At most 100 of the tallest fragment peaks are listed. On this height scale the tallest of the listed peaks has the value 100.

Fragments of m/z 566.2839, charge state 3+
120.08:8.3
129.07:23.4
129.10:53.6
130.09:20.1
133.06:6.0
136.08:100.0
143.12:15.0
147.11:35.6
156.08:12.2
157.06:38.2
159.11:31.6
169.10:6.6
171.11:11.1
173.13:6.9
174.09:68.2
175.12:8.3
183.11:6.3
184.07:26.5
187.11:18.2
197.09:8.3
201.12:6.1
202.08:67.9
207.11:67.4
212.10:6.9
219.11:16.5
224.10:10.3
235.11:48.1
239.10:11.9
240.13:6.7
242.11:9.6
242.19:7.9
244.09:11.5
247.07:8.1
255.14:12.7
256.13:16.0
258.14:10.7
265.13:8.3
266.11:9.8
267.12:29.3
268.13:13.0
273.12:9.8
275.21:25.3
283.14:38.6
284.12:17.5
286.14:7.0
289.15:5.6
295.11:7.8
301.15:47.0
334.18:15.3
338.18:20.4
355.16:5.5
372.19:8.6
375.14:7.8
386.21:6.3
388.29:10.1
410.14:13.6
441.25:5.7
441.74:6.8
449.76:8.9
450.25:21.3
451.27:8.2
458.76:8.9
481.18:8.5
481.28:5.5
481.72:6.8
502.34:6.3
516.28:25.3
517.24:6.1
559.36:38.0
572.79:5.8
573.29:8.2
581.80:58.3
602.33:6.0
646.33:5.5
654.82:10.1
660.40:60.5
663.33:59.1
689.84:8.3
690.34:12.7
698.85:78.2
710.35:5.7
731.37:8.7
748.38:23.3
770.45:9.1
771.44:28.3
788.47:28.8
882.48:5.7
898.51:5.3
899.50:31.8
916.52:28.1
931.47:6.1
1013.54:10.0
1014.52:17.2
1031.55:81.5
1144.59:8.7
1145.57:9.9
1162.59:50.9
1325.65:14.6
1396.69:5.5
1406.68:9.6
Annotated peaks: [(147.11, "y1 +K"), (275.21, "y2 +K"), (388.29, "y3 +L"), (502.34, "y4 +N"), (559.36, "y5 +G"), (660.40, "y6 +T"), (788.47, "y7 +Q"), (916.52, "y8 +Q"), (458.76, "y8^2"), (1031.55, "y9 +D"), (516.28, "y9^2"), (1162.59, "y10 +M"), (581.80, "y10^2"), (1325.65, "y11 +Y"), (663.33, "y11^2"), (1396.69, "y12 +A"), (698.85, "y12^2"), (748.38, "y13^2 +V"), (202.08, "b2 +NS"), (301.15, "b3 +V"), (372.19, "b4 +A"), (129.10, "y1-H2O"), (130.09, "y1-NH3"), (770.45, "y7-H2O"), (771.44, "y7-NH3"), (898.51, "y8-H2O"), (899.50, "y8-NH3"), (449.76, "y8-H2O^2"), (450.25, "y8-NH3^2"), (1013.54, "y9-H2O"), (1014.52, "y9-NH3"), (1144.59, "y10-H2O"), (1145.57, "y10-NH3"), (572.79, "y10-H2O^2"), (654.82, "y11-NH3^2"), (689.84, "y12-H2O^2"), (184.07, "b2-H2O"), (283.14, "b3-H2O"), (284.12, "b3-NH3"), (355.16, "b4-NH3"), (517.24, "b5-H2O"), (174.09, "a2"), (143.12, "int VA-CO"), (159.11, "int SV-CO"), (169.10, "int SV-H2O"), (171.11, "int VA"), (187.11, "int SV"), (207.11, "int AY-CO"), (235.11, "int AY"), (240.13, "int SVA-H2O"), (242.19, "int LK"), (244.09, "int DQ"), (247.07, "int MD"), (258.14, "int SVA"), (267.12, "int YM-CO"), (273.12, "int TGN"), (295.11, "int YM"), (334.18, "int VAY"), (375.14, "int MDQ"), (386.21, "int TGNL"), (410.14, "int YMD"), (481.18, "int AYMD"), (136.08, "Y immonium"), (573.29, "y10-H2O^2 isotope"), (690.34, "y12-H2O^2 isotope")]
Plausible peptides:
1) NSVAYMDQQTGNLKK (99%)
Precursor mass error: +2.9 ppm
Explained intensity: 82%
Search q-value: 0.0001
Protein: Collagen alpha-1(I) chain (COL1A1, P02452)
Position in protein: 1372-1386
Order taken from the database: N1-S2

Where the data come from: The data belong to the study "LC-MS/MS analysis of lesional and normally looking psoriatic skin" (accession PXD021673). Organism of origin: Homo sapiens. Experimental condition: material: healthy skin; clinical group: healthy volunteer. The peptides result from digestion with trypsin. Mass spectrometer Q Exactive, fragmentation HCD.